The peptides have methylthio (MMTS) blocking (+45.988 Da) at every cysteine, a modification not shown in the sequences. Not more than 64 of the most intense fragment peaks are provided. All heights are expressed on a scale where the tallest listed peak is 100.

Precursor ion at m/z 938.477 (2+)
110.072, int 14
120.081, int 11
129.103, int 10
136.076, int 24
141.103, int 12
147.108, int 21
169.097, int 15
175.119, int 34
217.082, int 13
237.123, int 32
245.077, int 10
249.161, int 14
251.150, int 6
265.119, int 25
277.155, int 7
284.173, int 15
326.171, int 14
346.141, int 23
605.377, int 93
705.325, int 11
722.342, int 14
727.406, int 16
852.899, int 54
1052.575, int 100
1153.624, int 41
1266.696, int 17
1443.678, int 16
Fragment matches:
y2	284.173
y7	727.406
y10	1052.575
y11	1153.624
y12	1266.696
b2	265.119
y1-H2O	129.103
a2	237.123
int. TD	217.082
int. DE	245.077
int. PID	326.171
imm(H)	110.072
imm(Y)	136.076
Putative IDs: {"TYTDELTPIDSAVSVHK": "probable, 90%"}
Mods: none
Chemical formula: C82H130N20O30
Calculated mass: 1874.9262 Da
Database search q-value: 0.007
Organism: Gallus gallus
Neutral mass: 1874.939 Da

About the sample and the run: The sample originates from Gallus gallus. Sample conditions: strain: specific-pathogen-free White Leghorn; material: spleen; time: 4 days post-infection. Peptides were produced with trypsin as the protease. Analysis was carried out on Q Exactive.